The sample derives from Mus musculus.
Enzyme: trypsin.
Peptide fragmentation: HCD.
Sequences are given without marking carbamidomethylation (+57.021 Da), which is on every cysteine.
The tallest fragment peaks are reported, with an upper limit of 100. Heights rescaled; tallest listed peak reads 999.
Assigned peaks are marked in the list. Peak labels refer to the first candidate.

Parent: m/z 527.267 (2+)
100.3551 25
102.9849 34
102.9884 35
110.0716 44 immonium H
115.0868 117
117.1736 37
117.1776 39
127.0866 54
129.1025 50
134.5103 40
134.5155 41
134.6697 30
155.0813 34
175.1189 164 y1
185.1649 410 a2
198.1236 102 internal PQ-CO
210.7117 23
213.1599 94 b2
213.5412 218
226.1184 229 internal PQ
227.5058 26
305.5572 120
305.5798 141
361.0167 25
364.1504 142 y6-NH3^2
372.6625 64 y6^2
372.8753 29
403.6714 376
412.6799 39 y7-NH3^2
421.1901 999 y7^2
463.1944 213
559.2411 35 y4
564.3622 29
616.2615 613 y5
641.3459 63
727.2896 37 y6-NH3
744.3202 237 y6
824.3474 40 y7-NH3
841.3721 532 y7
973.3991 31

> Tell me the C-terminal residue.
Residue: arginine (R).

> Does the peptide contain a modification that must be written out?
No, nothing to report.

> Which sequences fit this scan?
VIPQGSCHR, secure